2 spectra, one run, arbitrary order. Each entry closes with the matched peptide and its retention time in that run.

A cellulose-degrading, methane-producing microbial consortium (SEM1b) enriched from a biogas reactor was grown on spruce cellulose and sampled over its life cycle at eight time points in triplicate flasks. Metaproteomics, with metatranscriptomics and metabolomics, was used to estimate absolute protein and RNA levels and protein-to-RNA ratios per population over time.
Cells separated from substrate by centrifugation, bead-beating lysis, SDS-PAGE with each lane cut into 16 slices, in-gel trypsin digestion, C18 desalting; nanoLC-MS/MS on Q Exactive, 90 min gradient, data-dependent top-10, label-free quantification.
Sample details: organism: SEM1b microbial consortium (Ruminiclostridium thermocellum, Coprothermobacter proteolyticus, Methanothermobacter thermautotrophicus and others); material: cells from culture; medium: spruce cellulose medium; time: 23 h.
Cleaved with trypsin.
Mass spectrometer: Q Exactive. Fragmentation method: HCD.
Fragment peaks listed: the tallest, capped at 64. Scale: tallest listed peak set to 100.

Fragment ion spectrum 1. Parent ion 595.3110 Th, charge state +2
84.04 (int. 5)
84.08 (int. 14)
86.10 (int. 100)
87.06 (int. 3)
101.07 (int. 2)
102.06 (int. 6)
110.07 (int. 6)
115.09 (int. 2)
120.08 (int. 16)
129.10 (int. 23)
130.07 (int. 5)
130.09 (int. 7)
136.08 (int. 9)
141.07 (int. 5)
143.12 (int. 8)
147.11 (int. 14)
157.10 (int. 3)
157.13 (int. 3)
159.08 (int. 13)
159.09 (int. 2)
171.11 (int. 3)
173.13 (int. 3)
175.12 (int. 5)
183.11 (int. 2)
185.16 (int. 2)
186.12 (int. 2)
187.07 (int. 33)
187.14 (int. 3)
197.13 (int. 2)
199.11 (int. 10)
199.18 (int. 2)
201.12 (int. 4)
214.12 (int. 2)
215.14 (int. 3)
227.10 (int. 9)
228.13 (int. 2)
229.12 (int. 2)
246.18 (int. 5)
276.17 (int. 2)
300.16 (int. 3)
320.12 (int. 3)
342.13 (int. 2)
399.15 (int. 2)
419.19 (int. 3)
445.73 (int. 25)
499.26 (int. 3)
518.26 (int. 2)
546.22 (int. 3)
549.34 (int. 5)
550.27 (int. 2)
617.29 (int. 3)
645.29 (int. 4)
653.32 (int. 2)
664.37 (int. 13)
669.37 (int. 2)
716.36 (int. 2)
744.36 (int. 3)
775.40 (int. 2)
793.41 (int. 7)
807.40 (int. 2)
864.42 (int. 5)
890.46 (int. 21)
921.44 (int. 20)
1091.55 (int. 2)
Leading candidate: GELPEN(+0.98)GFVVK
ID confidence: very high, 99%
Other candidates: n/a
Marked peaks: {"E-H2O immonium": 84.04, "K-NH3 immonium": 84.08, "L/I immonium": 86.10, "E immonium": 102.06, "F immonium": 120.08, "y1-H2O": 129.10, "y1-NH3": 130.09, "y1": 147.11, "a2": 159.08, "b2": 187.07, "int. PE-CO": 199.11, "int. PE": 227.10, "y2": 246.18, "b3": 300.16, "int. N(+0.98)GF": 320.12, "int. PEN(+0.98)": 342.13, "int. PEN(+0.98)G": 399.15, "int. N(+0.98)GFV": 419.19, "y8++": 445.73, "int. PEN(+0.98)GF": 546.22, "y5": 549.34, "int. PEN(+0.98)GFV": 645.29, "y6": 664.37, "y7-H2O": 775.40, "y7": 793.41, "y8": 890.46}
Recorded at 32.8 min

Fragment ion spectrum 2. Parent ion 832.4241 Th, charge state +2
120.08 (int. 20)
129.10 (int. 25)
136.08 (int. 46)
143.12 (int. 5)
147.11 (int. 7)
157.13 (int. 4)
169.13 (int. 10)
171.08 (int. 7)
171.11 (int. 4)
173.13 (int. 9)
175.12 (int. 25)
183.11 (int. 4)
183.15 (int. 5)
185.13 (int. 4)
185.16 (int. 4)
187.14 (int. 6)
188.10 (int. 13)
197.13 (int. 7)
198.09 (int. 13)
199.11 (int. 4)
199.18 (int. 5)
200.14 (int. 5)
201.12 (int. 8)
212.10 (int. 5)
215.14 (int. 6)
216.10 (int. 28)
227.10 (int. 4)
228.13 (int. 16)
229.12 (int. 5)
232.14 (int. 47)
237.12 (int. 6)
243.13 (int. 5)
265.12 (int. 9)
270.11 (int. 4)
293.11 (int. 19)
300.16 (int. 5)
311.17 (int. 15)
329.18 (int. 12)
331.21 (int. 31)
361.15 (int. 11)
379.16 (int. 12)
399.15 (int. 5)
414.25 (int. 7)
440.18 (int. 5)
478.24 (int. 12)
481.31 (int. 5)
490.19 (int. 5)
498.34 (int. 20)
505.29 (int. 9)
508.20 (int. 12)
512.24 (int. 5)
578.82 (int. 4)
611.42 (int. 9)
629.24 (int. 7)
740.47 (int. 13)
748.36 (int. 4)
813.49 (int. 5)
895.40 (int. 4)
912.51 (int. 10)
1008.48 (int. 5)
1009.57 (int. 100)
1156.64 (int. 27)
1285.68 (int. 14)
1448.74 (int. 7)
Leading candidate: NTYEFPGDEIPIIR
ID confidence: very high, 99%
Other candidates: n/a
Marked peaks: {"F immonium": 120.08, "Y immonium": 136.08, "y1": 175.12, "a2": 188.10, "b2-H2O": 198.09, "int. EI-CO": 215.14, "b2": 216.10, "int. TY-CO": 237.12, "int. EI": 243.13, "int. TY": 265.12, "int. PGD": 270.11, "int. YE": 293.11, "b3-H2O": 361.15, "b3": 379.16, "int. PGDE": 399.15, "int. YEF": 440.18, "y4-NH3": 481.31, "b4-H2O": 490.19, "y4": 498.34, "y9++": 505.29, "b4": 508.20, "int. PGDEI": 512.24, "y10++": 578.82, "y5": 611.42, "y6": 740.47, "y8": 912.51, "y9": 1009.57, "y10": 1156.64, "y11": 1285.68, "y12": 1448.74}
Recorded at 49.4 min